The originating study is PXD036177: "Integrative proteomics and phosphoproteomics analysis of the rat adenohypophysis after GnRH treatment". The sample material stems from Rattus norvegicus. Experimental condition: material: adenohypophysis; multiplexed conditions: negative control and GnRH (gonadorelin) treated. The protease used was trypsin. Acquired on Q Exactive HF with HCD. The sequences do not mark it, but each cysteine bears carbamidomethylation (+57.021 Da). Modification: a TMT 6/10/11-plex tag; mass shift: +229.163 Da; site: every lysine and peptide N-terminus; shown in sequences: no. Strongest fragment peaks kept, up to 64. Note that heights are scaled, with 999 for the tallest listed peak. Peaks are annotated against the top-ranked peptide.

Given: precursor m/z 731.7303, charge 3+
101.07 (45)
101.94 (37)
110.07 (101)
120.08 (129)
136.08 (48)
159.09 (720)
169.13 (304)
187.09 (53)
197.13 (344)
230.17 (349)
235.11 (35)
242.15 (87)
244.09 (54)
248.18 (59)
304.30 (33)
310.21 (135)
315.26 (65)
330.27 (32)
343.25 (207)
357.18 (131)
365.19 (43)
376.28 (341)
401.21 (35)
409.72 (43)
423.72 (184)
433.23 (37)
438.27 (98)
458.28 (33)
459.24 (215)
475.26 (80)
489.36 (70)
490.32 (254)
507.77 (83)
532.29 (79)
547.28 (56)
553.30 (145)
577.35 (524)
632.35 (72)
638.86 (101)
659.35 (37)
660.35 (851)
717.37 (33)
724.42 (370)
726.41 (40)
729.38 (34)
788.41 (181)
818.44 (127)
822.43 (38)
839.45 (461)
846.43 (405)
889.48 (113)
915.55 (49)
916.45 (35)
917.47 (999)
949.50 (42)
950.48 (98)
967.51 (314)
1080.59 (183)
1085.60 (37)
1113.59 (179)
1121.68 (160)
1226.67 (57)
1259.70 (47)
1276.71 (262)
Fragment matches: y1 +K (376.28), y2 +N (490.32), y3 +S (577.35), y4 +F (724.42), y5 +D (839.45), y6 +Q (967.51), y7 +L (1080.59), y9 +PV (1276.71), y9^2 (638.86), b4 (532.29), b5 +Q (660.35), b6 +W (846.43), b7 +A (917.47), b9 +PV (1113.59), b10 +L (1226.67), y5-NH3 (822.43), y6-H2O (949.50), y6-NH3 (950.48), a5 (632.35), a6 (818.44), a7 (889.48), internal PV-CO (169.13), internal PV (197.13), internal FS (235.11), internal LQ (242.15), internal QD (244.09), internal PVL (310.21), internal LQD (357.18), internal PVLQ (438.27), internal PVLQD (553.30), Imm-Q (101.07), Imm-F (120.08), Imm-W (159.09), intact tag (230.17)
Candidates, best first:
1) SGTGQWAPVLQDFSNK [very strong]
Molecular formula: C93[13C]8H155N23[15N]2O29
Mass error: +2.7 ppm
Bonds covered: 11 of 15
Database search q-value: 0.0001
Protein match: Integrin alpha FG-GAP repeat containing 1 (Itfg1, A6KDC8)
Protein positions: 293-308
Measured neutral mass: 2192.169 Da
Residues the ladder does not order: S1-G4, P8-V9